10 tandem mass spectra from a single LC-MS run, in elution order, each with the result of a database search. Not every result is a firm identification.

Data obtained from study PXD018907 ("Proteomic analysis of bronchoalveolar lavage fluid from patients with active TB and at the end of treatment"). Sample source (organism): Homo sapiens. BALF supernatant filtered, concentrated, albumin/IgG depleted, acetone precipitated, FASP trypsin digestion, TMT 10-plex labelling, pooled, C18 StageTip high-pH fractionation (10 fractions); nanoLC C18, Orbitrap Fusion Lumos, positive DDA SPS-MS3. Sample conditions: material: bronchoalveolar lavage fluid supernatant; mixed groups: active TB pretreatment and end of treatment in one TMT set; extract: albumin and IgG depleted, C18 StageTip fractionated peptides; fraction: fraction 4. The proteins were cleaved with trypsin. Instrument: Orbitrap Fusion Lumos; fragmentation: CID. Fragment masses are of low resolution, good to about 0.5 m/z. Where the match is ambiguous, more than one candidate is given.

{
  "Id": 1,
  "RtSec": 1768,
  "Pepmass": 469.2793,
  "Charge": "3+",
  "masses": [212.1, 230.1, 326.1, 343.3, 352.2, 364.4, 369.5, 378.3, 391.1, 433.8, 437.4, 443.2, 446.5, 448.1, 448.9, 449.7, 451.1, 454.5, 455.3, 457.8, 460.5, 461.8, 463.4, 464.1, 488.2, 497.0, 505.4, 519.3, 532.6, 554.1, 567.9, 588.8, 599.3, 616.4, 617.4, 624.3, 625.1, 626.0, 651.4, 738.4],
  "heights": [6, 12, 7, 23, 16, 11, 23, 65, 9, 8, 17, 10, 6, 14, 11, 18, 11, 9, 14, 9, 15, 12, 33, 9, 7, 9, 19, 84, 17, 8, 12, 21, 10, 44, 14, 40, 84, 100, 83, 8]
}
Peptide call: (tmt)-LQQRPGQPPR, confident
Explained intensity: 45%
Fragment matches: 651.4 y6; 326.1 y6(2+); 532.6 y9(2+); 343.3 b1; 599.3 b3; 378.3 b4(2+); 455.3 b6(2+); 519.3 b7(2+); 567.9 b8(2+); 616.4 b9(2+); 352.2 y3-NH3; 738.4 b4-NH3; 446.5 b6-H2O(2+); 463.4 precursor-H2O(3+)

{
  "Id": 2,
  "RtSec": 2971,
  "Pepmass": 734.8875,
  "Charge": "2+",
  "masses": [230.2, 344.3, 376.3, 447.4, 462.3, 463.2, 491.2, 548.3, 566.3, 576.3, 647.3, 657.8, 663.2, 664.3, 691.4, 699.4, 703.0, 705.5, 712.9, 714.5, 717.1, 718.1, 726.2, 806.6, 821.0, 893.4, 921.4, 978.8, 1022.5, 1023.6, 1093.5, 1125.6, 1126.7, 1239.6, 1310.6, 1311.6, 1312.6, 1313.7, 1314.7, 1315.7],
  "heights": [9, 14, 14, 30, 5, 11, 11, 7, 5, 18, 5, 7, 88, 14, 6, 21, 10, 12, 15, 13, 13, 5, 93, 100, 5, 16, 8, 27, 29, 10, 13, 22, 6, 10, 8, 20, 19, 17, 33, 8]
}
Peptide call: (tmt)-NFGDTEEAK(tmt), confident
Explained intensity: 66%
Fragment matches: 376.3 y1; 447.4 y2; 576.3 y3; 705.5 y4; 806.6 y5; 921.4 y6; 1125.6 y8; 344.3 b1; 491.2 b2; 548.3 b3; 663.2 b4; 893.4 b6; 1022.5 b7; 1093.5 b8; 463.2 a2; 726.2 precursor-H2O(2+); 664.3 b4 M+1; 1023.6 b7 M+1; 1126.7 y8 M+1

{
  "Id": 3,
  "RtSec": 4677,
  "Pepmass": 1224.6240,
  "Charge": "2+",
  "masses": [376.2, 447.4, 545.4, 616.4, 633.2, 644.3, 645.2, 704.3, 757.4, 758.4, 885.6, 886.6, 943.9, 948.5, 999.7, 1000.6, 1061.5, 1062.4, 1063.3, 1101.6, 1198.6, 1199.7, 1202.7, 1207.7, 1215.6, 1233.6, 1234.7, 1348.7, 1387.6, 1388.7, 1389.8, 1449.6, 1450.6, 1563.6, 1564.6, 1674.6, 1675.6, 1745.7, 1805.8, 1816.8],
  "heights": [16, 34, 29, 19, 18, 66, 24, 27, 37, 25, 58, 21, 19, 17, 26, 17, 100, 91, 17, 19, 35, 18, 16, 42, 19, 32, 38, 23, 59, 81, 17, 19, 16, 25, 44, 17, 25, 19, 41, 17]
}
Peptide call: (tmt)-DVTVLQNTDGN(deam)NNEAWAK(tmt), probable; alternatively (tmt)-DVTVLQNTDGNNN(deam)EAWAK(tmt), unlikely
Explained intensity: 57%
Fragment matches, taking the likeliest candidate: 376.2 y1; 447.4 y2; 633.2 y3; 704.3 y4; 1061.5 y7; 1233.6 y9; 1348.7 y10; 1449.6 y11; 1563.6 y12; 545.4 b3; 644.3 b4; 757.4 b5; 885.6 b6; 999.7 b7; 1387.6 b11; 1674.6 y13-NH3; 1198.6 b9-NH3; 616.4 a4; 645.2 b4 M+1; 886.6 b6 M+1; 1000.6 b7 M+1; 1199.7 b9-NH3 M+1; 1450.6 y11 M+1

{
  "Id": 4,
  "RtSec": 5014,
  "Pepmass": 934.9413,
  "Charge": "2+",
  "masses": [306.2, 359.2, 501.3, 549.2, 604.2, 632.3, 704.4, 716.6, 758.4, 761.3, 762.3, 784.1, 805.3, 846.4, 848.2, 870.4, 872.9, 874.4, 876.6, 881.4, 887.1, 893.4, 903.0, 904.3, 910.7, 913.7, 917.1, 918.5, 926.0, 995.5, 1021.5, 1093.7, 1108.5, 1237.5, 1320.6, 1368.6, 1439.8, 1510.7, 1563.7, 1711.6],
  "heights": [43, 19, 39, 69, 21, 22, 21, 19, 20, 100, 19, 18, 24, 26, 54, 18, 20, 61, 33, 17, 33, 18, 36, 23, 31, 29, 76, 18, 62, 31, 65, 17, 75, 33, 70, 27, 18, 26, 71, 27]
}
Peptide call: (tmt)-EAAMELFSPDQDMR, confident
Explained intensity: 64%
Fragment matches: 306.2 y2; 549.2 y4; 848.2 y7; 995.5 y8; 1108.5 y9; 1237.5 y10; 1368.6 y11; 1439.8 y12; 1510.7 y13; 359.2 b1; 501.3 b3; 632.3 b4; 874.4 b6; 1021.5 b7; 1320.6 b10; 1563.7 b12; 604.2 a4; 846.4 a6; 761.3 y6 or b5; 926.0 precursor-H2O(2+)

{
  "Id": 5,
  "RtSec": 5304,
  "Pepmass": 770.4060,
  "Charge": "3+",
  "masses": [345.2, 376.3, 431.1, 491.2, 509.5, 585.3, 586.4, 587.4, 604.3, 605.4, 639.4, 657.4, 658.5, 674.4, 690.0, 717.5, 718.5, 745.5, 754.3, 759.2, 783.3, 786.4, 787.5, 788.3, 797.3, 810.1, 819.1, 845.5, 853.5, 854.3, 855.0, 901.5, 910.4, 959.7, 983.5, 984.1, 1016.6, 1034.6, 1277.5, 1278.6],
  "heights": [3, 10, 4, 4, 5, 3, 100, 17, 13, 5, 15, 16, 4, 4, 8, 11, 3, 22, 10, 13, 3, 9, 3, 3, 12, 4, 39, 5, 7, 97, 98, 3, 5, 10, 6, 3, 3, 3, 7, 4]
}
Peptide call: (tmt)-N(deam)AEENLIYDYHLIDK(tmt), possible; alternatively (tmt)-NAEEN(deam)LIYDYHLIDK(tmt), unlikely
Fragment matches, taking the likeliest candidate: 376.3 y1; 491.2 y2; 604.3 y3; 717.5 y4; 854.3 y5; 509.5 y6(2+); 345.2 b1; 674.4 b4; 788.3 b5; 901.5 b6; 797.3 b11(2+); 853.5 b12(2+); 586.4 y3-H2O; 639.4 y8-H2O(2+); 657.4 b4-NH3; 587.4 y3-H2O M+1; 605.4 y3 M+1; 658.5 b4-NH3 M+1; 718.5 y4 M+1

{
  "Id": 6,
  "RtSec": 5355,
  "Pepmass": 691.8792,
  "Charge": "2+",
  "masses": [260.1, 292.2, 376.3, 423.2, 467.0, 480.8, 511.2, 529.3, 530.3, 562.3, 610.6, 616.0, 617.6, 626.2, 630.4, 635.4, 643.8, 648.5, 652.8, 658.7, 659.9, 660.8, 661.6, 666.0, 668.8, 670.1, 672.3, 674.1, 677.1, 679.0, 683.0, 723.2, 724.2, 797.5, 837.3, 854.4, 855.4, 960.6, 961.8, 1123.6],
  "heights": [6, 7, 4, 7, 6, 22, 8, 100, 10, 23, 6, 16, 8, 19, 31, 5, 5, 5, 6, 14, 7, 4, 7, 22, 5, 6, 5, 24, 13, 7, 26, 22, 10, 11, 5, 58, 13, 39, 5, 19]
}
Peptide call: (tmt)-VTVPGNYYQL, confident
Explained intensity: 50%
Fragment matches: 260.1 y2; 423.2 y3; 854.4 y7; 529.3 b3; 797.5 b6; 960.6 b7; 1123.6 b8; 837.3 y7-NH3; 511.2 b3-H2O; 683.0 precursor-H2O(2+); 530.3 b3 M+1; 855.4 y7 M+1; 961.8 b7 M+1

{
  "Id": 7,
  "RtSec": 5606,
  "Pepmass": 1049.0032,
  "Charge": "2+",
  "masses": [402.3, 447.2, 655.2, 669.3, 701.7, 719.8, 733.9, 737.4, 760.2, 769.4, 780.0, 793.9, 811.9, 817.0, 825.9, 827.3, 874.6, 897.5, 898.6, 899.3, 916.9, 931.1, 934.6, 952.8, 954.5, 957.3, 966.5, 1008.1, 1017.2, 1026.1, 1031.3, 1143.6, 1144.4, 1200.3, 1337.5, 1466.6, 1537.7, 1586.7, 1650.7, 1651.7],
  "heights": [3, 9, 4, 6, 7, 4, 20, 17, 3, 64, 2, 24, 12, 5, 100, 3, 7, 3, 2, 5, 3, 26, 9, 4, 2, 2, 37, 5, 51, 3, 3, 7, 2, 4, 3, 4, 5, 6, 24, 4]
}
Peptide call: (tmt)-GDTFSC(cam)M(ox)VGHEALPLAF, confident
Explained intensity: 67%
Fragment matches: 447.2 y4; 954.5 y9; 402.3 b2; 737.4 b5; 1143.6 b8; 1337.5 b10; 669.3 b10(2+); 1466.6 b11; 733.9 b11(2+); 1537.7 b12; 769.4 b12(2+); 1650.7 b13; 825.9 b13(2+); 874.6 b14(2+); 931.1 b15(2+); 966.5 b16(2+); 1651.7 b13 M+1

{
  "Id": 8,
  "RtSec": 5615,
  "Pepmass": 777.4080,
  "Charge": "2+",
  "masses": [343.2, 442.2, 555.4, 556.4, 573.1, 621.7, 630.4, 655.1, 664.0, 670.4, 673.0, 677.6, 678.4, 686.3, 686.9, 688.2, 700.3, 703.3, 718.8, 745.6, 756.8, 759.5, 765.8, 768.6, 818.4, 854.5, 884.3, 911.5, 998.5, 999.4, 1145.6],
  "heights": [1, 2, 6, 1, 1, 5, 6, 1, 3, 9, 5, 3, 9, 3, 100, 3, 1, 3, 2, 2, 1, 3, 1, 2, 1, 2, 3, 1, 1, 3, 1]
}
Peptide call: (tmt)-IVLDPSGSM(ox)NIY, probable
Explained intensity: 17%
Fragment matches: 884.3 y8; 999.4 y9; 442.2 b2; 555.4 b3; 670.4 b4; 854.5 b6; 911.5 b7; 998.5 b8; 1145.6 b9; 768.6 precursor-H2O(2+); 556.4 b3 M+1

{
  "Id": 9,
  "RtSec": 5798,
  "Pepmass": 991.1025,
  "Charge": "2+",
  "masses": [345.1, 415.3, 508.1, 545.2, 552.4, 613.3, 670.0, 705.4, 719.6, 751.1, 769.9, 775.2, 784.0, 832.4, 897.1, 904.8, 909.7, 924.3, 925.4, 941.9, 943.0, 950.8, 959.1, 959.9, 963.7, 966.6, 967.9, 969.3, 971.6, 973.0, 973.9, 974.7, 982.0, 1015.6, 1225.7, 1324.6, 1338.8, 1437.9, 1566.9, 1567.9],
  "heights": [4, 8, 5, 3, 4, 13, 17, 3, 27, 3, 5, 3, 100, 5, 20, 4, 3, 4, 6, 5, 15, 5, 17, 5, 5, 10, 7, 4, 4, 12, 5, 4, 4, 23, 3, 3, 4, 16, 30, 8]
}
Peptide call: (tmt)-DTVIK(tmt)PLLVEPEGL, confident
Explained intensity: 68%
Fragment matches: 415.3 y4; 966.6 y9; 345.1 b1; 545.2 b3; 1015.6 b5; 1225.7 b7; 613.3 b7(2+); 1338.8 b8; 670.0 b8(2+); 1437.9 b9; 719.6 b9(2+); 1566.9 b10; 784.0 b10(2+); 897.1 b12(2+); 982.0 precursor-H2O(2+); 1567.9 b10 M+1

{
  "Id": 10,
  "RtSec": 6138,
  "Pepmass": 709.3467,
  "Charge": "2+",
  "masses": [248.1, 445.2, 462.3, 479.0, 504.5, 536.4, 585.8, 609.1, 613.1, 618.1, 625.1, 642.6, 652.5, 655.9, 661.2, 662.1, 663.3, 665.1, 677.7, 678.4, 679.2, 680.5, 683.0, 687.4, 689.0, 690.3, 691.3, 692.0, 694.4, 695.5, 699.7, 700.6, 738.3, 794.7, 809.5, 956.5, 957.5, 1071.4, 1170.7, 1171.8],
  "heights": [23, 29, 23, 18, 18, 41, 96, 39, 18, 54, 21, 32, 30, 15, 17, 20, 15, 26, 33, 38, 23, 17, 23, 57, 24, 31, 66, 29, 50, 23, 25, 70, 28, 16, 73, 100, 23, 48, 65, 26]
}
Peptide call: (tmt)-TYMLAFDVND, confident
Explained intensity: 41%
Fragment matches: 248.1 y2; 462.3 y4; 609.1 y5; 680.5 y6; 625.1 b3; 738.3 b4; 809.5 b5; 956.5 b6; 1071.4 b7; 1170.7 b8; 445.2 y4-NH3; 700.6 precursor-H2O(2+); 957.5 b6 M+1; 1171.8 b8 M+1